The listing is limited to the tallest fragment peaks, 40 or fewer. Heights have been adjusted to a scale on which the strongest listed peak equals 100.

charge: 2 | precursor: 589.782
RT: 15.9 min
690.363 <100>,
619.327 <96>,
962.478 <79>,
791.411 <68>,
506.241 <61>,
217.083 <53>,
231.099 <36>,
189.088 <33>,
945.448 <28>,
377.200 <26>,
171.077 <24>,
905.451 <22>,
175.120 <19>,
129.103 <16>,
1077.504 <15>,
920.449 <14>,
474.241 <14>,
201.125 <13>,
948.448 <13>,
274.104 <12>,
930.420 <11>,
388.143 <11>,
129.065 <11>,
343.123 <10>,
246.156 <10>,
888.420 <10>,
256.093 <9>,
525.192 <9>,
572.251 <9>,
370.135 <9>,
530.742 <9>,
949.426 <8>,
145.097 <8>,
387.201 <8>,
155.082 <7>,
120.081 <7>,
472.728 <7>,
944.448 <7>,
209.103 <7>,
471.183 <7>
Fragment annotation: 175.120 (y1+), 189.088 (a2+), 217.083 (b2+), 246.156 (y2+), 256.093 (b3-H2O+), 274.104 (b3+), 370.135 (b4-H2O+), 377.200 (y3+), 387.201 (y7-H2O++), 388.143 (b4+), 471.183 (b5-H2O+), 506.241 (y4+), 530.742 (y10-NH3++), 619.327 (y5+), 690.363 (y6+), 791.411 (y7+), 888.420 (y8-NH3+), 905.451 (y8+), 945.448 (y9-NH3+), 962.478 (y9+), 1077.504 (y10+)
Rank 1: TDGNTAIEMAR - 99%
Molecular formula: C46H79N15O19S
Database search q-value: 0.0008
Protein: Stage 0 sporulation protein A homolog (SAMN02745219_00660, A0A1M6CG43)
Protein positions: 32-42
Cleavage: one end was not made by the enzyme

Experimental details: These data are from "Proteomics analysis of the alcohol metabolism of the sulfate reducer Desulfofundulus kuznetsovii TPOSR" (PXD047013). The sample was taken from Desulfofundulus sp. TPOSR. The sample: strain: TPOSR (DSM 110707); genome: GCF_011393055.1; material: cells; treatment: methanol (20 mM) as electron donor; time: mid-exponential phase. Peptides were generated by digestion with trypsin. Instrument: Orbitrap Exploris 480, HCD.